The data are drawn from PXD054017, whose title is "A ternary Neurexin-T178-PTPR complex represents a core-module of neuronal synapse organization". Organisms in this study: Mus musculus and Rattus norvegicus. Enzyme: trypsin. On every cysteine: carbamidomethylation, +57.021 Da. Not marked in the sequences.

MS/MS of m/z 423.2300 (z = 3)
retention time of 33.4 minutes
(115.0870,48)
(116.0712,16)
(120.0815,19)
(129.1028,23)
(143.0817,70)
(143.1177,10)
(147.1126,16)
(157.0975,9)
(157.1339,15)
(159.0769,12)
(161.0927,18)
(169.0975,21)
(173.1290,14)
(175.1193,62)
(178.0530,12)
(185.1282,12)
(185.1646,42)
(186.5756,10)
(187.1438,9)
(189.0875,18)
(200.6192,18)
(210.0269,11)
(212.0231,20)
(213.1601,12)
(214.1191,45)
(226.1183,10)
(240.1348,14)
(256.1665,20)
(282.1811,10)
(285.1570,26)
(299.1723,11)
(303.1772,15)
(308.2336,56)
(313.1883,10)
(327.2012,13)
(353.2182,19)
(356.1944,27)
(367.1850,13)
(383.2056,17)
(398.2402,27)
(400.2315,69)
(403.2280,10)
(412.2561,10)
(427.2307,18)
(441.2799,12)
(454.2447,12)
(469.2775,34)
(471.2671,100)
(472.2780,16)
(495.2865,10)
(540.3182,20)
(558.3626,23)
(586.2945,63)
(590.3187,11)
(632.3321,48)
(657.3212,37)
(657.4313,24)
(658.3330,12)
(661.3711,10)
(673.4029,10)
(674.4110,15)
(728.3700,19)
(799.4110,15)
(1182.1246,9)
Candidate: AAALAAAAADAPQR [confident, 99%]
Modified residues: none | Mass error: +0.1 ppm | Intensity explained: 52% | Cleavages seen: 11 of 13 | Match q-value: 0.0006 | Neutral mass: 1266.668 Da | Residues the ladder does not order: none
What each peak is: a2 = 115.0870, b2 = 143.0817, int AL-28 = 157.1339, int AP = 169.0975, y1 = 175.1193, int AL = 185.1282, y3^2+ = 200.6192, b3 = 214.1191, int PQ = 226.1183, int AAL = 256.1665, int AAAA = 285.1570, y2 = 303.1772, b4 = 327.2012, y3-17 = 383.2056, b5 = 398.2402, y3 = 400.2315, a6 = 441.2799, y4-17 = 454.2447, b6 = 469.2775, y4 = 471.2671, b7 = 540.3182, y5 = 586.2945, y7 = 728.3700, y8 = 799.4110